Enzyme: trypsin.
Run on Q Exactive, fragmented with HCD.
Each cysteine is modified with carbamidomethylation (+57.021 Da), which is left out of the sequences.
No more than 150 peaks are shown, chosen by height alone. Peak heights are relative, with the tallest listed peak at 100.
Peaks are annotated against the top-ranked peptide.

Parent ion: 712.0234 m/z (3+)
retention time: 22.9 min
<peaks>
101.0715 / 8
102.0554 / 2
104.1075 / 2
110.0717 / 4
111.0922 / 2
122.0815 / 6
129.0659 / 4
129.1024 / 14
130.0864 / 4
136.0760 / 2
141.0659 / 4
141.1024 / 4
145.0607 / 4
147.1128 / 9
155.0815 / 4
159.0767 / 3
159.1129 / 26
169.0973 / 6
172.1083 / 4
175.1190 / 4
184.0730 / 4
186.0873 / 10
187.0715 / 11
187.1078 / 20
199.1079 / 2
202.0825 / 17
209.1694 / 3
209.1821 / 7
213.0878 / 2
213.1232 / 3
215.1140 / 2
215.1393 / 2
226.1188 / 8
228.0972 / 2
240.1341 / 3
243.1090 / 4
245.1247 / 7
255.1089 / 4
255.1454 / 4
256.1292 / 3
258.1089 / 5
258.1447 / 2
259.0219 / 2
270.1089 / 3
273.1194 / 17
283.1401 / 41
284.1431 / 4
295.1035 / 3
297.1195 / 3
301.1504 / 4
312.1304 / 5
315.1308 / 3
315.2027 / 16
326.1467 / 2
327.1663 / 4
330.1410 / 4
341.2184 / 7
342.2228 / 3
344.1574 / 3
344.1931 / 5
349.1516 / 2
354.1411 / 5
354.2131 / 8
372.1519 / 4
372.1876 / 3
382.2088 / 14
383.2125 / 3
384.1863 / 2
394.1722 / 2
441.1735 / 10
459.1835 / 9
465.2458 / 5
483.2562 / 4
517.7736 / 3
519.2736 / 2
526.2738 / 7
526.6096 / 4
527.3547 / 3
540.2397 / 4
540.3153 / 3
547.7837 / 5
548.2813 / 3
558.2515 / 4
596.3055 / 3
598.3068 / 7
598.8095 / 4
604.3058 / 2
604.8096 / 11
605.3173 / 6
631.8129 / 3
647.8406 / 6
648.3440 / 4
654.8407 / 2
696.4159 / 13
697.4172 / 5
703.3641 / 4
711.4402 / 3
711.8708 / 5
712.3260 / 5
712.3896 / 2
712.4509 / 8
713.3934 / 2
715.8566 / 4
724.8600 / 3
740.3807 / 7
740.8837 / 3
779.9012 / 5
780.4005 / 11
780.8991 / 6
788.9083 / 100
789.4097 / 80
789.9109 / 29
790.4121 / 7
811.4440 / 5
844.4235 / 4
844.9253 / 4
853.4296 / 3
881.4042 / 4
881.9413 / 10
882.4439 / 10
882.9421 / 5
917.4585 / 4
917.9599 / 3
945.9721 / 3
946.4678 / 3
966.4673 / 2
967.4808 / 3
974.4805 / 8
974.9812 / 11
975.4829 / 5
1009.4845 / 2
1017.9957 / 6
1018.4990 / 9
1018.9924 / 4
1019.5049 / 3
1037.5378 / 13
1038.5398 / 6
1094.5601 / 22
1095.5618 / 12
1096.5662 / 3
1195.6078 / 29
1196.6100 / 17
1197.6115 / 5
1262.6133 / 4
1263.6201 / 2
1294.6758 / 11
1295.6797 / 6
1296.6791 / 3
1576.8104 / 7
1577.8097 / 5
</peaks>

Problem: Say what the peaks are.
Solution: 147.1128 y1 +K, 315.2027 y3 +PA, 540.3153 y5 +PQ, 696.4159 y6 +R, 811.4440 y7 +D, 1037.5378 y9 +PE, 519.2736 y9²⁺, 1094.5601 y10 +G, 547.7837 y10²⁺, 1195.6078 y11 +T, 598.3068 y11²⁺, 1294.6758 y12 +V, 647.8406 y12²⁺, 740.3807 y14²⁺ +GQ, 1576.8104 y15 +P, 788.9083 y15²⁺, 853.4296 y16²⁺ +E, 881.9413 y17²⁺ +G, 917.4585 y18²⁺ +A, 945.9721 y19²⁺ +G, 974.4805 y20²⁺ +G, 1017.9957 y21²⁺ +S, 187.1078 b2 +VS, 301.1504 b4 +GG, 372.1876 b5 +A, 558.2515 b7 +GE, 129.1024 y1-H2O, 130.0864 y1-NH3, 703.3641 y13-NH3²⁺, 779.9012 y15-H2O²⁺, 780.4005 y15-NH3²⁺, 844.4235 y16-H2O²⁺, 1009.4845 y21-NH3²⁺, 169.0973 b2-H2O, 226.1188 b3-H2O, 283.1401 b4-H2O, 540.2397 b7-H2O, 159.1129 a2, 344.1931 a5, 129.0659 int(GA), 141.0659 int(TG-H2O), 145.0607 int(SG), 155.0815 int(PG), 159.0767 int(TG), 184.0730 int(SGG-H2O), 186.0873 int(GQ), 187.0715 int(GE), 202.0825 int(SGG), 240.1341 int(VTG-H2O), 243.1090 int(GGAG), 256.1292 int(TGP), 258.1089 int(AGE), 258.1447 int(VTG), 273.1194 int(SGGA), 315.1308 int(GAGE), 382.2088 int(PGQV), 483.2562 int(PGQVT), 101.0715 immonium Q, 102.0554 immonium E, 284.1431 b4-H2O+i, 383.2125 int(PGQV)+i, 548.2813 y10²⁺+i, 598.8095 y11²⁺+i, 648.3440 y12²⁺+i, 697.4172 y6+i, 740.8837 y14²⁺+i, 780.8991 y15-NH3²⁺+i, 789.4097 y15²⁺+i, 789.9109 y15²⁺+2i, 790.4121 y15²⁺+3i, 844.9253 y16-H2O²⁺+i, 882.4439 y17²⁺+i, 882.9421 y17²⁺+2i, 917.9599 y18²⁺+i, 946.4678 y19²⁺+i, 974.9812 y20²⁺+i, 975.4829 y20²⁺+2i, 1018.4990 y21²⁺+i, 1018.9924 y21²⁺+2i, 1038.5398 y9+i, 1095.5618 y10+i, 1096.5662 y10+2i, 1196.6100 y11+i, 1197.6115 y11+2i, 1295.6797 y12+i, 1296.6791 y12+2i, 1577.8097 y15+i

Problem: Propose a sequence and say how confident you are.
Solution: VSGGAGEPGQVTGPEDRPQPAK (99%)

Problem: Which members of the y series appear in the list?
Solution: y1, y3, y5, y6, y7, y9, y10, y11, y12, y14, y15, y16, y17, y18, y19, y20 and y21.

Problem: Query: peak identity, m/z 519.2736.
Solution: m/z 519.2736 is due to y9²⁺, that is, the last 9 residues (PEDRPQPAK), charge 2+.

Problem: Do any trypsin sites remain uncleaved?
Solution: Missed sites: 0.